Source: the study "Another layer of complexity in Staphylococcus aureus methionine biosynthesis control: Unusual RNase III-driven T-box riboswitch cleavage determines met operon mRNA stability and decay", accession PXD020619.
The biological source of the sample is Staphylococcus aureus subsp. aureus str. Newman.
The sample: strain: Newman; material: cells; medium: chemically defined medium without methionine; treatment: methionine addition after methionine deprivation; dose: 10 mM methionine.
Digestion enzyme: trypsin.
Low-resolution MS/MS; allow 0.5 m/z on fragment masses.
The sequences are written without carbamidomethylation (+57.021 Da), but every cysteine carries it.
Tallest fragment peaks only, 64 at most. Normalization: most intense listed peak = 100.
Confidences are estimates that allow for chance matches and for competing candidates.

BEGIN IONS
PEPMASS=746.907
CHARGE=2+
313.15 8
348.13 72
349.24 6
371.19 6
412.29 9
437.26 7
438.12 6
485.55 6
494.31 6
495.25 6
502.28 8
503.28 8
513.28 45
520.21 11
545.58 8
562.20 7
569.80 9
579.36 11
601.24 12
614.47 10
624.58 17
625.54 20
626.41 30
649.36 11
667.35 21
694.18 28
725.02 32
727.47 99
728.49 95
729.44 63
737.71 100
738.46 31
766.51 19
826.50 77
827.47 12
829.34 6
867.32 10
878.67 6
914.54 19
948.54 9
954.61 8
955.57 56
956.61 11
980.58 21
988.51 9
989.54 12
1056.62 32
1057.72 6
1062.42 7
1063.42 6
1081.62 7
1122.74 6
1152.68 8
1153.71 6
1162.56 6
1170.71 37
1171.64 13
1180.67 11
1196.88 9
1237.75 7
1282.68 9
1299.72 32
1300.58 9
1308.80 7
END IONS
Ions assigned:
mz,ion
313.15,y2+
412.29,y3+
437.26,b4+
513.28,y4+
520.21,b5-H2O+
626.41,y5+
649.36,b6-H2O+
667.35,b6+
727.47,y6+
737.71,precursor-H2O++
766.51,b7+
826.50,y7+
827.47,y7+ M+1
867.32,b8+
955.57,y8+
956.61,y8+ M+1
980.58,b9+
1056.62,y9+
1057.72,y9+ M+1
1081.62,b10+
1162.56,b11-H2O+
1170.71,y10+
1171.64,y10+ M+1
1180.67,b11+
1282.68,y11-NH3+
1299.72,y11+
1300.58,y11+ M+1
1308.80,b12+
Proposed sequence: GK(+8)ENTEVTLTVQR(+10)
Match confidence: very strong
Runners-up: n/a
Calculated monoisotopic mass: 1491.8012 Da
Intensity explained: 55%
Cleavages seen: 11 of 12
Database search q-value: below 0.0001
From protein: Probable CtpA-like serine protease (SAV1420, Q99U67)
Protein positions: 193-205
Order not fixed by the main ion series: G1-K2